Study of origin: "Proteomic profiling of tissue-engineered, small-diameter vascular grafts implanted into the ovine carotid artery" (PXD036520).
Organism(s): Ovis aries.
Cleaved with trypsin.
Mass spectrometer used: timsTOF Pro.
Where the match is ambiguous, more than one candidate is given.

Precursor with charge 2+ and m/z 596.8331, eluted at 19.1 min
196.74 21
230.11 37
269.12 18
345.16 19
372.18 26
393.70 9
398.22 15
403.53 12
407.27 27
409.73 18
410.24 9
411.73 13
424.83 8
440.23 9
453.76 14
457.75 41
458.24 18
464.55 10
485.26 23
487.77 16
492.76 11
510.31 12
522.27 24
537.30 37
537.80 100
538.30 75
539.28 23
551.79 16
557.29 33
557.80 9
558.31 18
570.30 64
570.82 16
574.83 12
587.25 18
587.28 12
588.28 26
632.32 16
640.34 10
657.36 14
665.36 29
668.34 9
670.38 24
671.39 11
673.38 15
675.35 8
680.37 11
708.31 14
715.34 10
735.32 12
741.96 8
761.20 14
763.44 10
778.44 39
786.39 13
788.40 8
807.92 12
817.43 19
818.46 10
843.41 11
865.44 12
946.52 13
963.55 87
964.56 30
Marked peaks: b2 = 230.11, b3-H2O = 269.12, int IEE = 372.18, b7++ = 393.70, y3 = 407.27, int IEEL = 485.26, b5-H2O = 510.31, y9-H2O++ = 537.30, y9-NH3++ = 537.80, b6 = 657.36, y5 = 665.36, y6 = 778.44, b7 = 786.39, y8-NH3 = 946.52, y8 = 963.55
Peptide call: TQGKIEELFK
Confidence: confident
Next best: none in contention
PTMs: none | Molecular formula: C54H89N13O17 | Precursor error: +1.4 ppm | Matched intensity: 36% | Bonds covered: 5 of 9 | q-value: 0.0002